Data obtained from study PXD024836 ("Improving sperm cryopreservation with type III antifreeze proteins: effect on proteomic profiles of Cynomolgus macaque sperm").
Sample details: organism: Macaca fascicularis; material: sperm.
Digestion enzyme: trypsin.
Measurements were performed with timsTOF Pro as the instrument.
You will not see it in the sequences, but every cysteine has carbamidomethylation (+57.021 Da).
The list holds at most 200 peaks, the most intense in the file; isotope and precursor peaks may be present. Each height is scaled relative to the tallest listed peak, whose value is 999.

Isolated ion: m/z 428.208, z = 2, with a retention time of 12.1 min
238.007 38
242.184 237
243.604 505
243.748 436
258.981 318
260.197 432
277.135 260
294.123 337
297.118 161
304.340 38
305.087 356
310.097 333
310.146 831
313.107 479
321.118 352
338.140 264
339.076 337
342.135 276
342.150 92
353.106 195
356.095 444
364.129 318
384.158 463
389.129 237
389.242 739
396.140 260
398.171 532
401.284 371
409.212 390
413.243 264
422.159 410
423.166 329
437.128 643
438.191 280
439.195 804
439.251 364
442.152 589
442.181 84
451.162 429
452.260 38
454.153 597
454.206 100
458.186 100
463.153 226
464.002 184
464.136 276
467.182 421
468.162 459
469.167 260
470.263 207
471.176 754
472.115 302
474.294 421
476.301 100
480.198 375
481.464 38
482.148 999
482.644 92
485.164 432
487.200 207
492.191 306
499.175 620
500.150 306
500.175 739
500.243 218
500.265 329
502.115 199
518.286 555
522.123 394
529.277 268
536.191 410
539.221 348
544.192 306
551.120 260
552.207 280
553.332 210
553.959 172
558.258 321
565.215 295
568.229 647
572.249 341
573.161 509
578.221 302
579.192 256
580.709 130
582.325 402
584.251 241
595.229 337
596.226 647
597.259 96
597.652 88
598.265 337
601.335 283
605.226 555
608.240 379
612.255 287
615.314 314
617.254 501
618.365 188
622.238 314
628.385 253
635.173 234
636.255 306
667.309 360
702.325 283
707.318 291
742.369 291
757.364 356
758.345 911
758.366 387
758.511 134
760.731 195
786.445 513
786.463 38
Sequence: no reliable match
Precursor neutral mass: 854.401 Da